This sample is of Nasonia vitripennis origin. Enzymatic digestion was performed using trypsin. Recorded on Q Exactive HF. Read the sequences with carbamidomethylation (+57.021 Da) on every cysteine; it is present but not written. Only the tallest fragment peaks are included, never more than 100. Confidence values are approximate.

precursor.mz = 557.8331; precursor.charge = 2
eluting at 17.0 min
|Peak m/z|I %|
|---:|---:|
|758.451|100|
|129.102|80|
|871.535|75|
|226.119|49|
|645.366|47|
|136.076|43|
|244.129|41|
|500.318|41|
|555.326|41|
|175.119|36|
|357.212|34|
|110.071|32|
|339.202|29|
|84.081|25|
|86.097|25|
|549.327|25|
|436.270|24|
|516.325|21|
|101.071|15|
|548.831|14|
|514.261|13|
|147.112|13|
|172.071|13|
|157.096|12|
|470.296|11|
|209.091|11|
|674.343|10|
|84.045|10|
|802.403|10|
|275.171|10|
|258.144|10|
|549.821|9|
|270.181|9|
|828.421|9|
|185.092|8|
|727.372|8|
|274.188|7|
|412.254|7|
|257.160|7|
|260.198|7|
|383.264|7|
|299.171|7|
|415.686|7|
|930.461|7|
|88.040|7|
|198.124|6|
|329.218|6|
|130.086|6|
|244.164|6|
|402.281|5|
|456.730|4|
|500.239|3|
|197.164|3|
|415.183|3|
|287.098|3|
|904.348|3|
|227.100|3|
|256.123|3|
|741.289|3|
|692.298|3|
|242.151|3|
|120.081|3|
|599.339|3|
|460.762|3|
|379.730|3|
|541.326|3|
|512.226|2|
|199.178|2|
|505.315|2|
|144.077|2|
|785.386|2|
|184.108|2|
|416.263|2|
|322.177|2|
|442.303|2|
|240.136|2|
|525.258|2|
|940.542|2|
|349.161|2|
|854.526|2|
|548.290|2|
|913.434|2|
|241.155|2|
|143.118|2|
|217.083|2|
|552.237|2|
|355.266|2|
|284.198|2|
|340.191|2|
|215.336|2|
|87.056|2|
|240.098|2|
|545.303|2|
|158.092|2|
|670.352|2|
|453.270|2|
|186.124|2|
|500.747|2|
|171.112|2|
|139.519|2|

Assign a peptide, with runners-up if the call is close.
DKLLENKVR
Match confidence: 99%
Next best: n/a

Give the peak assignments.
m/z 758.451: y6
m/z 871.535: y7
m/z 226.119: b2-H2O
m/z 645.366: y5
m/z 244.129: b2
m/z 500.318: y8++
m/z 175.119: y1
m/z 357.212: b3
m/z 339.202: b3-H2O
m/z 84.081: Imm-K-NH3
m/z 86.097: Imm-L/I
m/z 436.270: y7++
m/z 516.325: y4
m/z 548.831: p-H2O++
m/z 470.296: b4
m/z 84.045: Imm-E-H2O
m/z 274.188: y2
m/z 257.160: y2-NH3
m/z 88.040: a1
m/z 329.218: a3
m/z 402.281: y3
m/z 227.100: b2-NH3
m/z 599.339: b5
m/z 379.730: y6++
m/z 442.303: a4
m/z 940.542: b8
m/z 87.056: Imm-N
m/z 158.092: y1-NH3
m/z 453.270: b4-NH3

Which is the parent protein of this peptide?
60S acidic ribosomal protein P0 (100114285, A0A7M7QVV3), residues 100 to 108.

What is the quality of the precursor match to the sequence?
Calc. m/z 557.8326, error +0.9 ppm.

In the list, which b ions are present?
b2, b3, b4, b5 and b8.

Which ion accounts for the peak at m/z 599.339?
What appears at m/z 599.339 is b5, namely the first 5 residues (DKLLE), charge 1+.